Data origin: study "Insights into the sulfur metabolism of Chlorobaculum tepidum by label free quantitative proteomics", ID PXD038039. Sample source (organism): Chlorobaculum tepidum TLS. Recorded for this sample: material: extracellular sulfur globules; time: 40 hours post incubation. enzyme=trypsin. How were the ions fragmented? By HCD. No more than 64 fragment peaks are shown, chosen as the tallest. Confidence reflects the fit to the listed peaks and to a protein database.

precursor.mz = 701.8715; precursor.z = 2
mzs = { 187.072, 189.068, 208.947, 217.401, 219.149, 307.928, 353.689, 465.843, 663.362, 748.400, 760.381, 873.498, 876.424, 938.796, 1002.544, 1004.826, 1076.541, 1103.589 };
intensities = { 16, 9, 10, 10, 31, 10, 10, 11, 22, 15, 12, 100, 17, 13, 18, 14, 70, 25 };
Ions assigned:
| m/z | ion |
|---|---|
| 187.072 | b2 |
| 663.362 | y5 |
| 873.498 | y7 |
| 1002.544 | y8 |
| 1103.589 | y9 |
Interpretation: EGITEPLPFFPR
Est. probability: 90%
Modified residues: none; Formula: C67H99N15O18; Error: -0.6 ppm; Source protein: RecBCD enzyme subunit RecC (recC, Q8KDI2); Order not fixed by the main ion series: E1-G2, P6-L7, P8-R12